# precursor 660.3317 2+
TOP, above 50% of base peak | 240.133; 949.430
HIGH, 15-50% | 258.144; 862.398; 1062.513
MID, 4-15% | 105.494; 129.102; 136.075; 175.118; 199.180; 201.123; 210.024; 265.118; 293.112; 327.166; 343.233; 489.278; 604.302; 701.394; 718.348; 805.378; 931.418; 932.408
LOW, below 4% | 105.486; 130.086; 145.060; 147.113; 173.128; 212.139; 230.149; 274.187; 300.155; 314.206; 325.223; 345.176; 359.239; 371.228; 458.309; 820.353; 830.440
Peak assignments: 175.118 (y1) | 274.187 (y2) | 489.278 (y4) | 604.302 (y5) | 718.348 (y6) | 805.378 (y7) | 862.398 (y8) | 949.430 (y9) | 1062.513 (y10) | 145.060 (b2) | 258.144 (b3) | 371.228 (b4) | 931.418 (y9-H2O) | 932.408 (y9-NH3) | 240.133 (b3-H2O) | 230.149 (a3) | 343.233 (a4) | 173.128 (int SL-CO) | 201.123 (int SL) | 314.206 (int SLI) | 345.176 (int ISGS)
Top candidate: GSLISGSNDNTVR, probability 0.99
PTMs: none; Elemental formula: C52H90N18O22; Calculated monoisotopic mass: 1318.6477 Da; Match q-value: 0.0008; Order not fixed by the main ion series: G1-S2, N10-T11

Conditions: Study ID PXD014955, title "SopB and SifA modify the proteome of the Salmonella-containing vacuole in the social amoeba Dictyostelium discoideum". Species listed for the study: Dictyostelium discoideum and Salmonella enterica subsp. enterica serovar Typhimurium str. 14028S. Experimental condition: fraction: gel slice 5. Protease: trypsin. The fragmentation method was HCD, and the measurements were made on Q Exactive.